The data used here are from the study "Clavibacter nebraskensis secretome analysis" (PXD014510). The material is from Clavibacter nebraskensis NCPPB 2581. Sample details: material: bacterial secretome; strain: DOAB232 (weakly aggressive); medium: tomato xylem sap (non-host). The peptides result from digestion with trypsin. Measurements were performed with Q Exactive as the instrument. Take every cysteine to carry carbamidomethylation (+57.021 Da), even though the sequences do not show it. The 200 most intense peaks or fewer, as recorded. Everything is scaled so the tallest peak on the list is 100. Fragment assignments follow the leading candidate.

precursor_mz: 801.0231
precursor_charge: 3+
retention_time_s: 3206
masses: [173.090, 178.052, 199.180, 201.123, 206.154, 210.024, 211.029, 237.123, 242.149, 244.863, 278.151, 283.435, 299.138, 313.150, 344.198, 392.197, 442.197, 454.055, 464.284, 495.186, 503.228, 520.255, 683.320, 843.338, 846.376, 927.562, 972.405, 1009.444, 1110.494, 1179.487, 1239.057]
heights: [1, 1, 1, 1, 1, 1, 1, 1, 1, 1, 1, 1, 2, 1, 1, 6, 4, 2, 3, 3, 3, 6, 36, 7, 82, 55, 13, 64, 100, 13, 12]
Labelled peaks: 278.151 y2 | 313.150 int. PSQ | 392.197 y3 | 442.197 int. PSQE | 503.228 y4-NH3 | 520.255 y4 | 683.320 y5 | 846.376 y6 | 1009.444 y7 | 1110.494 y8
Peptide: STPSQENSEAFLTYYYQNMK
Est. probability: 90%
Not ruled out: none in contention
Calculated monoisotopic mass: 2400.0580 Da
Intensity explained: 72%
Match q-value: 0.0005
Measured neutral mass: 2400.047 Da